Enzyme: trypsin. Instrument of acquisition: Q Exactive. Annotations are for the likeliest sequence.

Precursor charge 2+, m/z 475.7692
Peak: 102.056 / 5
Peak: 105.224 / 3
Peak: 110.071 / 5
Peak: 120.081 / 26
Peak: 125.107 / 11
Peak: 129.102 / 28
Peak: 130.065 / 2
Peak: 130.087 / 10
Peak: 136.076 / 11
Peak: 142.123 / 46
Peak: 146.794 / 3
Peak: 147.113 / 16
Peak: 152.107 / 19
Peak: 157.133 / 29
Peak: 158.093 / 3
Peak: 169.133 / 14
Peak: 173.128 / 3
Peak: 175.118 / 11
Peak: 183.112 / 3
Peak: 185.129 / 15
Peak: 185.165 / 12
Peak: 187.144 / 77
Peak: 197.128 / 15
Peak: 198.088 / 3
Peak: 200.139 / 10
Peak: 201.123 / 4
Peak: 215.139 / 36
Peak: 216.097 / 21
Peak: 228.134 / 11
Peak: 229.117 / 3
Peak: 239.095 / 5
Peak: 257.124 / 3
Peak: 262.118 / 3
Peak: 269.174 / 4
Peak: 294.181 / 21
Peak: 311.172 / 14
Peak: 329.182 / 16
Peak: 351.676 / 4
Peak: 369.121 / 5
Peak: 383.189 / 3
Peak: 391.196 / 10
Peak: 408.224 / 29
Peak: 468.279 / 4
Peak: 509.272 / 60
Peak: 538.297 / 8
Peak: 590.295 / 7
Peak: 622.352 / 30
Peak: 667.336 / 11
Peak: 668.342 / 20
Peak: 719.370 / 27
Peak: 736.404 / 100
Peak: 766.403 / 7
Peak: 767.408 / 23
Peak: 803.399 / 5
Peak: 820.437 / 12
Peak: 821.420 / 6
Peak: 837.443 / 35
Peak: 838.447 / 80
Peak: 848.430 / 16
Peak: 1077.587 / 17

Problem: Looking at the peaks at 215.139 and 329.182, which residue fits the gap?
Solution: Between the peaks lies a gap of 114.043, matching asparagine (N), for which the residue mass is 114.043.

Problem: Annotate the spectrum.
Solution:
147.113	y(1) +K
294.181	y(2) +F
408.224	y(3) +N
509.272	y(4) +T
622.352	y(5) +L
736.404	y(6) +N
837.443	y(7) +T
215.139	b(2) +LT
329.182	b(3) +N
129.102	y(1)-H2O
130.087	y(1)-NH3
391.196	y(3)-NH3
719.370	y(6)-NH3
197.128	b(2)-H2O
311.172	b(3)-H2O
187.144	a(2)
198.088	int. TN-H2O
200.139	int. NL-CO
216.097	int. TN
228.134	int. NL
262.118	int. NF
120.081	F immonium

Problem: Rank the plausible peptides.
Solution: {"LTNLTNFK": 0.99}

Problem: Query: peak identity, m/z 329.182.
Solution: m/z 329.182 represents b(3), namely the first 3 residues (LTN), charge 1+.

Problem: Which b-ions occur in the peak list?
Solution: b2 and b3.

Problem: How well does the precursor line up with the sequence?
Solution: From the calculated m/z, 475.7689, an error of +0.6 ppm follows.